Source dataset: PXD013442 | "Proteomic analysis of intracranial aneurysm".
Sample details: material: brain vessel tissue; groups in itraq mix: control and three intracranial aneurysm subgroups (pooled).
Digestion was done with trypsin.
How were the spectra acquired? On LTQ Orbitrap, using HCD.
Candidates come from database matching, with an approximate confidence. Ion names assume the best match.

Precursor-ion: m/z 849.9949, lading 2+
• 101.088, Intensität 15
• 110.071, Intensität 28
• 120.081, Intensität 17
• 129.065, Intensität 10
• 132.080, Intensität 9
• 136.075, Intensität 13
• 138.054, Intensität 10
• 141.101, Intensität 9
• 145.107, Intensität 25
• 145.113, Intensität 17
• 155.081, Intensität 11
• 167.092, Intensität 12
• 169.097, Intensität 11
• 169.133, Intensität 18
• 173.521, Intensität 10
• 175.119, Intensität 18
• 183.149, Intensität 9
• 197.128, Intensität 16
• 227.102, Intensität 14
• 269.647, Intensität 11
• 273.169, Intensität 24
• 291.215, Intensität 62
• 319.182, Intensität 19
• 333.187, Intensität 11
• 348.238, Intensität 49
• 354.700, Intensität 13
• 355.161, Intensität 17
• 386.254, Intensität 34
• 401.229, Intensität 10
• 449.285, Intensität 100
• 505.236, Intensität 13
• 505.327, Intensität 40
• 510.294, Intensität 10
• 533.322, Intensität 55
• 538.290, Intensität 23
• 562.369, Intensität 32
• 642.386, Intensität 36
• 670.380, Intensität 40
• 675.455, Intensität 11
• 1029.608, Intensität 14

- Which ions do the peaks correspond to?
  y(1) +K(+144.10) = 291.215; y(2) +G = 348.238; y(3) +T = 449.285; y(4) +I = 562.369; y(5) +L = 675.455; y(8) +PEQ = 1029.608; b(1) +(+144.10)-Q = 273.169; b(2) +L = 386.254; b(3) +F = 533.322; b(4) +H = 670.380; a(3) = 505.327; a(4) = 642.386; int. PE = 227.102; int. PEQ = 355.161; imm(H) = 110.071; imm(F) = 120.081

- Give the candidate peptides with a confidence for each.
  (+144.10)-QLFHPEQLITGK(+144.10)
P(correct): 85%
Other possibilities: (+144.10)-QIFHPEQLITGK(+144.10) [15%]

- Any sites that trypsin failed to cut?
  Missed cleavages: none.

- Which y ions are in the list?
  y1, y2, y3, y4, y5 and y8.

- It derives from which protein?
  Tubulin alpha-1A chain (TUBA1A, Q71U36), residues 85 to 96; the same sequence is also encoded elsewhere (other genes: 7).

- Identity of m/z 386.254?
  The identity of the m/z 386.254 peak is b(2): the first 2 residues (QL), charge 1+.